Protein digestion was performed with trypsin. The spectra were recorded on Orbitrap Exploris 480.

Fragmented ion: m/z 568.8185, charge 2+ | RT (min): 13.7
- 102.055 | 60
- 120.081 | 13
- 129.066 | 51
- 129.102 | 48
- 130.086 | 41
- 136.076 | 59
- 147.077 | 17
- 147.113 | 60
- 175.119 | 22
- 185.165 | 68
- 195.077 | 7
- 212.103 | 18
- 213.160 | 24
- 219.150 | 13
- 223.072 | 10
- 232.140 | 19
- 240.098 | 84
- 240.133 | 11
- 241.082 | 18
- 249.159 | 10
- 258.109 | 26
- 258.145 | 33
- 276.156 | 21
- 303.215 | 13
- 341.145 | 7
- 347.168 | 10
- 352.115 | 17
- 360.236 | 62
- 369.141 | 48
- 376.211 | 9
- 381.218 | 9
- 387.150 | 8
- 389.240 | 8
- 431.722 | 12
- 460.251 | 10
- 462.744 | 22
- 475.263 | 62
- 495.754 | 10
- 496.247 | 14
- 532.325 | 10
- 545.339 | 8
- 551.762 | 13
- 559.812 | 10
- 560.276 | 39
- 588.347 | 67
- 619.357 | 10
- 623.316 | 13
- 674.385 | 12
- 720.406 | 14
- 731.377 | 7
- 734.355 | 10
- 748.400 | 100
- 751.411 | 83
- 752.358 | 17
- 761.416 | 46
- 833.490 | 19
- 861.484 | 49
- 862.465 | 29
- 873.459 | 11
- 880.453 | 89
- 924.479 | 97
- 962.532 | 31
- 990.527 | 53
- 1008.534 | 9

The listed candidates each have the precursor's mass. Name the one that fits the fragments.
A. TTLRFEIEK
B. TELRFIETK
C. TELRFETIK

TTLRFEIEK, option A.

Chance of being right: 98%
Marked peaks:
ion	m/z
y1	147.113
y2	276.156
y3	389.240
b5	619.357
b6	748.400
b7	861.484
b8	990.527
y1-H2O	129.102
y1-NH3	130.086
y2-H2O	258.145
b6-NH3	731.377
a6	720.406
a7	833.490
a8	962.532
prec-H2O^2	559.812
imm(E)	102.055
imm(F)	120.081